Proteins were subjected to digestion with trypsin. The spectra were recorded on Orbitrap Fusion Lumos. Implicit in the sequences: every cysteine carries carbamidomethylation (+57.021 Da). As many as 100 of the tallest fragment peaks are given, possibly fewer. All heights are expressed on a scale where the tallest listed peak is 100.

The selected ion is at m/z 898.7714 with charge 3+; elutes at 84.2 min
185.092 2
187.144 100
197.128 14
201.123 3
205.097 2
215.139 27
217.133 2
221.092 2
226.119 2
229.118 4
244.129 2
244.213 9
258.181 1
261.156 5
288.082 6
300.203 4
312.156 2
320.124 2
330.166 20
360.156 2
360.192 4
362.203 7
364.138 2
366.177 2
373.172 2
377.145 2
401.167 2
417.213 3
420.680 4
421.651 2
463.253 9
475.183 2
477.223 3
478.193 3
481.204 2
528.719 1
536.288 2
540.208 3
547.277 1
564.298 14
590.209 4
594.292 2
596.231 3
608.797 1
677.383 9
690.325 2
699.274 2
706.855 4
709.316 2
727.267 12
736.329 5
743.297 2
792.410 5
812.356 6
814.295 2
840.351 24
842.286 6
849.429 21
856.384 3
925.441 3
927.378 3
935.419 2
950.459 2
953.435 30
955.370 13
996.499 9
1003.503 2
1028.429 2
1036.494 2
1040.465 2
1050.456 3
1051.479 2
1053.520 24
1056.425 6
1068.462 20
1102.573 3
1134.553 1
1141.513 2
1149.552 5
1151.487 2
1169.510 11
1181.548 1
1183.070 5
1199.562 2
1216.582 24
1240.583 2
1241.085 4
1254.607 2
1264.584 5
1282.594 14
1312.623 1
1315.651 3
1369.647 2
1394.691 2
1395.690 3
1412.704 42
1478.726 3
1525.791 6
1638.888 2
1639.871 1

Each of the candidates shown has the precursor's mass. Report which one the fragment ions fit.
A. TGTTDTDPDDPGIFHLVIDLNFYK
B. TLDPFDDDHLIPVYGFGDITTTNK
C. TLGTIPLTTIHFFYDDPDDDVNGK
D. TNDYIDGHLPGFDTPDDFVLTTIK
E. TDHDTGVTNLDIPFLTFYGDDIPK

B: TLDPFDDDHLIPVYGFGDITTTNK. Totals of matched b and y ions: 0 for A, 27 for B, 2 for C, 0 for D and 7 for E.

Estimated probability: 99%
Fragment annotation: 187.144 = a(2); 197.128 = b(2)-H2O; 201.123 = internal-LD-CO; 205.097 = internal-GF; 215.139 = b(2); 221.092 = internal-YG; 229.118 = internal-LD; 244.129 = y(2)-NH3; 261.156 = y(2); 312.156 = b(3)-H2O; 320.124 = internal-FGD; 330.166 = b(3); 360.156 = internal-DPF; 360.192 = internal-PVY; 362.203 = y(3); 366.177 = internal-DHL; 377.145 = internal-GFGD; 417.213 = internal-PVYG; 463.253 = y(4); 475.183 = internal-DPFD; 481.204 = internal-DDHL; 528.719 = b(9)++; 547.277 = y(5)-NH3; 564.298 = y(5); 590.209 = internal-PFDDD; 608.797 = y(11)++; 677.383 = y(6); 690.325 = b(12)++; 706.855 = y(13)++; 727.267 = internal-PFDDDH; 792.410 = y(7); 849.429 = y(8); 996.499 = y(9); 1003.503 = y(18)++; 1028.429 = a(9); 1036.494 = y(10)-NH3; 1053.520 = y(10); 1056.425 = b(9); 1134.553 = y(20)++; 1141.513 = a(10); 1169.510 = b(10); 1183.070 = y(21)++; 1199.562 = y(11)-NH3; 1216.582 = y(11); 1240.583 = y(22)++; 1241.085 = y(22)++ iso1; 1254.607 = a(11); 1264.584 = b(11)-H2O; 1282.594 = b(11); 1315.651 = y(12); 1394.691 = y(13)-H2O; 1395.690 = y(13)-NH3; 1412.704 = y(13); 1478.726 = b(13); 1525.791 = y(14)